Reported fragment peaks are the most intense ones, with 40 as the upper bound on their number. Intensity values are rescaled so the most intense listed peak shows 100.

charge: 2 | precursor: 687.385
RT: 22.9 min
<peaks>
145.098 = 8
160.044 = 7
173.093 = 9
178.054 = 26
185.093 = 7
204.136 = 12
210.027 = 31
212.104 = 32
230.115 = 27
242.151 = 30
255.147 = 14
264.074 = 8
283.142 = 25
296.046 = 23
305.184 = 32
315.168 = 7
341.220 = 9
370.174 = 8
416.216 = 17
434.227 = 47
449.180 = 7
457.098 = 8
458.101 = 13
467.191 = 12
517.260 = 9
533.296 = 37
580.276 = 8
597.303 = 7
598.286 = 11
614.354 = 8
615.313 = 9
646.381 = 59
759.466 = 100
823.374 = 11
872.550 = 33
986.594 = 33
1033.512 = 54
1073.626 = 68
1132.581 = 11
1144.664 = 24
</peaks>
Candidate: GATASNIILVETGK 99%
Calculated mass: 1372.7562 Da
Explained intensity: 69%
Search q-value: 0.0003
Source protein: S-layer protein (KsCSTR_09970, A0A6G7GLF5)
Taxon: Kuenenia stuttgartiensis
Observed mass: 1372.755 Da
Cleavage: one end was not made by the enzyme
Ions assigned: AT-CO internal at 145.098, AT internal at 173.093, y2 at 204.136, b3-H2O at 212.104, b3 at 230.115, b4-H2O at 283.142, y3 at 305.184, SNI internal at 315.168, NII internal at 341.220, b5-H2O at 370.174, y4-H2O at 416.216, y4 at 434.227, y5 at 533.296, b7-H2O at 597.303, b7-NH3 at 598.286, y12-H2O++ at 614.354, b7 at 615.313, y6 at 646.381, y7 at 759.466, y8 at 872.550, y9 at 986.594, y10 at 1073.626, y11 at 1144.664

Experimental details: The material is from Candidatus Kuenenia stuttgartensis. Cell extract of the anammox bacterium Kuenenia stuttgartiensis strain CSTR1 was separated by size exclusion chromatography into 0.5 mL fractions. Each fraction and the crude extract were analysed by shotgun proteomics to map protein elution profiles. The sample: run type: fraction series; strain: CSTR1; material: cell extract; extract: size exclusion fraction F3 (0.5 mL); fraction: F3. Digested with trypsin. Fragmentation: HCD; instrument: Orbitrap Fusion.